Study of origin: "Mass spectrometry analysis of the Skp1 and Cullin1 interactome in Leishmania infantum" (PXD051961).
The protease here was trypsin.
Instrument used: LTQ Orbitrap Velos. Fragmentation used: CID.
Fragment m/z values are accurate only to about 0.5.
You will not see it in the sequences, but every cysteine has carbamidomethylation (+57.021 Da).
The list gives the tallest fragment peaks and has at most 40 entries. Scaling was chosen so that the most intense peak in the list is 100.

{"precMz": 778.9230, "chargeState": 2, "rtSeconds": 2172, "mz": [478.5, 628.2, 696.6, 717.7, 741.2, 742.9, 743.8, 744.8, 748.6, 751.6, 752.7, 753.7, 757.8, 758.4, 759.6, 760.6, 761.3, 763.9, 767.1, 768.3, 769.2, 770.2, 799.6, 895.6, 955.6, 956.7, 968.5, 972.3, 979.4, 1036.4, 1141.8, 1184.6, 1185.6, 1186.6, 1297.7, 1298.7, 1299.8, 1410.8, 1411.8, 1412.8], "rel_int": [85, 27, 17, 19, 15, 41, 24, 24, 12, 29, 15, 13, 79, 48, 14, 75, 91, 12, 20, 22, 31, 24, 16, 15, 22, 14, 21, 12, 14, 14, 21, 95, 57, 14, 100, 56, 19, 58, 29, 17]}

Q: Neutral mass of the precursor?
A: Taking the proton mass 1.00728 off the m/z and then multiplying by 2 gives 1555.831 Da.

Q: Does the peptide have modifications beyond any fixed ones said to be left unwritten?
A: Yep: acetylation on the N-terminus.

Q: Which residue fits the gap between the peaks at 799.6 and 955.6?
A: Gap of 156.0 observed, consistent with residue mass 156.1 for arginine (R).

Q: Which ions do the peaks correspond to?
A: 799.6 (y7), 955.6 (y8), 478.5 (y8^2), 1141.8 (y10), 628.2 (y11^2), 758.4 (b6), 968.5 (b8), 1184.6 (b10), 1297.7 (b11), 1410.8 (b12), 759.6 (b6 13C), 956.7 (y8 13C), 1185.6 (b10 13C), 1298.7 (b11 13C), 1411.8 (b12 13C)

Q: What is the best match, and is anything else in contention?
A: (+42.01)-MEIADRPLSEIIK 0.99

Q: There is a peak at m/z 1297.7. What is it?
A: m/z 1297.7 is identified as b11, representing the first 11 residues (MEIADRPLSEI), charge 1+.

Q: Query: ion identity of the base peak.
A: The ion b11 accounts for m/z 1297.7: the first 11 residues (MEIADRPLSEI), charge 1+.

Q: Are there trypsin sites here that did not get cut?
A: No.

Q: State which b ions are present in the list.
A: b6, b8, b10, b11 and b12.